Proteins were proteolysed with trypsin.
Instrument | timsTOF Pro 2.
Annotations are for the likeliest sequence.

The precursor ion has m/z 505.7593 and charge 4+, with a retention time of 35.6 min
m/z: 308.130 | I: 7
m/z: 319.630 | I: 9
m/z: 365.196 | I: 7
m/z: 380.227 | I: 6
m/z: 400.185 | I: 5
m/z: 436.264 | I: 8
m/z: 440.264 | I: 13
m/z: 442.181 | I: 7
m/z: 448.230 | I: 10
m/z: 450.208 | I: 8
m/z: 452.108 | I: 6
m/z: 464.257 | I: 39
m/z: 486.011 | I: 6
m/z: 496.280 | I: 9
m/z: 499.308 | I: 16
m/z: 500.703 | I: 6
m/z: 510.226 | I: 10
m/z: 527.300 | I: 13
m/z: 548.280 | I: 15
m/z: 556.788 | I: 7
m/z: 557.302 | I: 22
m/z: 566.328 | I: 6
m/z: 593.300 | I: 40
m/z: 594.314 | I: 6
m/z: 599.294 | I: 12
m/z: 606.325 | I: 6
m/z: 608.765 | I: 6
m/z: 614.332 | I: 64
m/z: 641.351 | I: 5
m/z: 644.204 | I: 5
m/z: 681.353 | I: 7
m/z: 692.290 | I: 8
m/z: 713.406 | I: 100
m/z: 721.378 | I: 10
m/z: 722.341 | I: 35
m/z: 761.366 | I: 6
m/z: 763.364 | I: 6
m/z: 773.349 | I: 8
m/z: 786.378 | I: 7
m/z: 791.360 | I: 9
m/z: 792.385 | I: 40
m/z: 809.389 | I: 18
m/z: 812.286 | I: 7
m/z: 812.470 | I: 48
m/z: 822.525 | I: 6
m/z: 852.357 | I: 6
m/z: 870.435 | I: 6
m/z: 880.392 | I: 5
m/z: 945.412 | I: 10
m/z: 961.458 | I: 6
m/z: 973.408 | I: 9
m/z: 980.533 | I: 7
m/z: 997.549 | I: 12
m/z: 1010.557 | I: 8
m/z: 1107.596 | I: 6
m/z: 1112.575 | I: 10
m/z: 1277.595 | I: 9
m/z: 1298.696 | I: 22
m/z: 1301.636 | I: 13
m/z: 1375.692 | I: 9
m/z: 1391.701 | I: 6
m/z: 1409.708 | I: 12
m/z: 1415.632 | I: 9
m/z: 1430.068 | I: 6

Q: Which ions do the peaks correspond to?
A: [(713.406, "y6"), (614.332, "y5"), (812.470, "y7"), (593.300, "b5"), (464.257, "b4"), (722.341, "b6"), (1298.696, "y12"), (809.389, "b7"), (548.280, "y10-NH3^2"), (527.300, "y4"), (440.264, "y3"), (1409.708, "y13-H2O"), (997.549, "y9"), (1112.575, "y10"), (791.360, "b7-H2O"), (436.264, "a4"), (980.533, "y9-NH3"), (556.788, "y10^2"), (365.196, "b3"), (606.325, "y11^2")]

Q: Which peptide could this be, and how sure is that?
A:
1. HINVEESVDGQVVSSHKR	0.99

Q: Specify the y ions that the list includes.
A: y3, y4, y5, y6, y7, y9, y10, y11 and y12.